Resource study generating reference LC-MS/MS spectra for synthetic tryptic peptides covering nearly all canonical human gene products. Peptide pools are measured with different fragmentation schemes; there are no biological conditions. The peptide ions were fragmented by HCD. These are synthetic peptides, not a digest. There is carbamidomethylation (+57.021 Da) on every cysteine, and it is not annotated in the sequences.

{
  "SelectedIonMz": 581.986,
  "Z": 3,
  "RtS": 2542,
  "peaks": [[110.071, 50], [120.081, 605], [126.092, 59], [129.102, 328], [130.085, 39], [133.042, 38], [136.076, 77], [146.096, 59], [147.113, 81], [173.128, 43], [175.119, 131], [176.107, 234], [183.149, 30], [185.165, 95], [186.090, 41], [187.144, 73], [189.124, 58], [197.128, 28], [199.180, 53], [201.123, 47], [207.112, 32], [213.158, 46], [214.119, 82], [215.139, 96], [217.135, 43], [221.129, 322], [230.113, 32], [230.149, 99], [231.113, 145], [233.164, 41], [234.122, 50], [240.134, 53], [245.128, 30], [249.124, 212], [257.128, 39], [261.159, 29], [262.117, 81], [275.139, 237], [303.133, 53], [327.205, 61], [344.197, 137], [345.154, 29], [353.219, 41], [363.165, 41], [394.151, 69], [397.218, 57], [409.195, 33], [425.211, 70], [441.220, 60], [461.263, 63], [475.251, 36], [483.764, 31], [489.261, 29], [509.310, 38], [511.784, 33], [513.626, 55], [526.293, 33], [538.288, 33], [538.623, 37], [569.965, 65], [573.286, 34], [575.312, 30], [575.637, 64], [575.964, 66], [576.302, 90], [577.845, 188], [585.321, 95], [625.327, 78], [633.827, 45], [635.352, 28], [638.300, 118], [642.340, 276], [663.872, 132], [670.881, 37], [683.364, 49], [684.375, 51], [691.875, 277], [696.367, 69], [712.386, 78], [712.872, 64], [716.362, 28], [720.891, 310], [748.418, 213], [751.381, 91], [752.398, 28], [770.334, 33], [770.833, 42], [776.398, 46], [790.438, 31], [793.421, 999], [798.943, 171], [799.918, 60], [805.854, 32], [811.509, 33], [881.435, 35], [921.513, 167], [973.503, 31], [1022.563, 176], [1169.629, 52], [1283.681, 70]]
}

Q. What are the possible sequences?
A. FTIVNFTKPASLYSR (confidence 99%)

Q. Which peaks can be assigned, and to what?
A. immonium F = 120.081 | immonium Y = 136.076 | SL-CO internal = 173.128 | y1+ = 175.119 | IV-CO internal = 185.165 | TI-CO internal = 187.144 | TI-H2O internal = 197.128 | SL internal = 201.123 | IV internal = 213.158 | VN internal = 214.119 | TI internal = 215.139 | a2+ = 221.129 | TK internal = 230.149 | b2-H2O+ = 231.113 | NF-CO internal = 234.122 | y2-NH3+ = 245.128 | b2+ = 249.124 | NF internal = 262.117 | IVN internal = 327.205 | b3-H2O+ = 344.197 | NFT-H2O internal = 345.154 | NFT internal = 363.165 | y7++ = 397.218 | y3+ = 425.211 | y8++ = 461.263 | y9++ = 511.784 | y4+ = 538.288 | b5+ = 575.312 | precursor-NH3+++ = 576.302 | y10++ = 585.321 | y5+ = 625.327 | y11-NH3++ = 633.827 | y11++ = 642.340 | y12-NH3++ = 683.364 | y12++ = 691.875 | y6+ = 696.367 | y13++ = 748.418 | y7-NH3+ = 776.398 | y14-NH3++ = 790.438 | y7+ = 793.421 | y14++ = 798.943 | y8+ = 921.513 | y9+ = 1022.563 | y10+ = 1169.629 | y11+ = 1283.681

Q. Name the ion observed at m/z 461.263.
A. m/z 461.263 is labelled y8++, which refers to the last 8 residues (KPASLYSR), charge 2+.

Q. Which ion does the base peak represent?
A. At m/z 793.421: y7+, corresponding to the last 7 residues (PASLYSR), charge 1+.

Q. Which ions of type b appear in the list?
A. b2 and b5.